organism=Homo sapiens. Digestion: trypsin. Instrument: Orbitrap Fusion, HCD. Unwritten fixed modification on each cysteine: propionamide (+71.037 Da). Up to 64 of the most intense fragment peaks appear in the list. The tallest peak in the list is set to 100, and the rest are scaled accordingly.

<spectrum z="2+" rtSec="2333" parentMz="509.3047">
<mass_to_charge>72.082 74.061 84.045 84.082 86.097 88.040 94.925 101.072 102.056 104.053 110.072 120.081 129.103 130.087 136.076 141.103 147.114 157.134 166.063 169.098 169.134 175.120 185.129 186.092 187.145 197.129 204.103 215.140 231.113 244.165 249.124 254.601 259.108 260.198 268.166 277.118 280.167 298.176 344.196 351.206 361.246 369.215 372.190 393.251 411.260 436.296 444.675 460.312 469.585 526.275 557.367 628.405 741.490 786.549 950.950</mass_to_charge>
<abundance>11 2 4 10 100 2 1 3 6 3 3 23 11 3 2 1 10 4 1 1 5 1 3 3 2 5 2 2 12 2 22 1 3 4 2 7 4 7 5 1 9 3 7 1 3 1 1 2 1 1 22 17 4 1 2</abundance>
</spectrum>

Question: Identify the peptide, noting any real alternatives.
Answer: EFIAPVTLK
Match probability: 0.99

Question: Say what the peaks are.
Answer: 147.114 [y1 +K]; 260.198 [y2 +L]; 361.246 [y3 +T]; 460.312 [y4 +V]; 557.367 [y5 +P]; 628.405 [y6 +A]; 741.490 [y7 +I]; 277.118 [b2 +EF]; 129.103 [y1-18]; 130.087 [y1-17]; 259.108 [b2-18]; 372.190 [b3-18]; 102.056 [a1]; 249.124 [a2]; 141.103 [internal-AP-28]; 157.134 [internal-IA-28]; 169.098 [internal-AP]; 169.134 [internal-PV-28]; 185.129 [internal-IA]; 187.145 [internal-TL-28]; 197.129 [internal-PV]; 215.140 [internal-TL]; 268.166 [internal-APV]; 280.167 [internal-PVT-18]; 298.176 [internal-PVT]; 369.215 [internal-APVT]; 411.260 [internal-PVTL]; 72.082 [imm(V)]; 74.061 [imm(T)]; 84.045 [imm(E-18)]; 84.082 [imm(K-17)]; 86.097 [imm(L/I)]; 120.081 [imm(F)]

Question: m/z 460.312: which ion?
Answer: mz=460.312; ion=y4; description=the last 4 residues (VTLK), charge 1+

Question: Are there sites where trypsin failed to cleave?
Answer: No missed cleavages.

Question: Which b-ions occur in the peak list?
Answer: b2.

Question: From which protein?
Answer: Procollagen-lysine,2-oxoglutarate 5-dioxygenase 2 (PLOD2, O00469), residues 628 to 636.